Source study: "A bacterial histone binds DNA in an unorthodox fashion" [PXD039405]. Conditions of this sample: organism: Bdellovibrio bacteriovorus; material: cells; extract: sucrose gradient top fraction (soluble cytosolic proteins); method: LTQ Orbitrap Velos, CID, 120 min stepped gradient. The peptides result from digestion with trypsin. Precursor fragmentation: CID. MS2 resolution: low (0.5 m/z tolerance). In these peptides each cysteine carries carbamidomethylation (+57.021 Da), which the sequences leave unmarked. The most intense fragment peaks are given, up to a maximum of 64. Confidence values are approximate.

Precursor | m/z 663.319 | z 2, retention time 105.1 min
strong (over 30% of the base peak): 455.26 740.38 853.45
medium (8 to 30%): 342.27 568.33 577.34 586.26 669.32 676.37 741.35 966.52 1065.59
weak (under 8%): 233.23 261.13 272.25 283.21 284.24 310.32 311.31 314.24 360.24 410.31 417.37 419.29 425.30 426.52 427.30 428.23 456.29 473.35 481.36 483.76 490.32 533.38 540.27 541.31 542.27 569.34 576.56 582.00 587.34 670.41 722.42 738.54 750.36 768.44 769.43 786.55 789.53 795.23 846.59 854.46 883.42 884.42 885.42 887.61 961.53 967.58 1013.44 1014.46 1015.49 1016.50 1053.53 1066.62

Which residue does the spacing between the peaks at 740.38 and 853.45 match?
The distance between the peaks is 113.07, which fits the residue mass of leucine or isoleucine (L/I), 113.08.

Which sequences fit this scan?
  EMVLLAEDDYK: secure

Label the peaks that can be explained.
740.38 [y6] | 853.45 [y7] | 455.26 [b4-H2O] | 966.52 [y8] | 568.33 [b5-H2O] | 669.32 [y5] | 741.35 [y6 isotope] | 1065.59 [y9] | 586.26 [b5] | 342.27 [b3-H2O] | 854.46 [y7 isotope] | 540.27 [y4] | 473.35 [b4] | 360.24 [b3] | 310.32 [y2] | 569.34 [b5-H2O isotope] | 261.13 [b2] | 967.58 [y8 isotope] | 425.30 [y3] | 722.42 [y6-H2O] | 768.44 [b7-H2O] | 541.31 [y4 isotope] | 786.55 [b7] | 670.41 [y5 isotope] | 587.34 [b5 isotope] | 233.23 [a2] | 483.76 [y8++] | 1016.50 [b9] | 883.42 [b8-H2O] | 1066.62 [y9 isotope]

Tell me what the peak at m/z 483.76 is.
Identity of m/z 483.76: y8++ - the last 8 residues (LLAEDDYK), charge 2+.

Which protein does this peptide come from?
Nucleotide-binding protein Bd0338 (Bd0338, Q6MQW5, Bdellovibrio bacteriovorus), residues 45 to 55.

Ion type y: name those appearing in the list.
y2, y3, y4, y5, y6, y7, y8 and y9.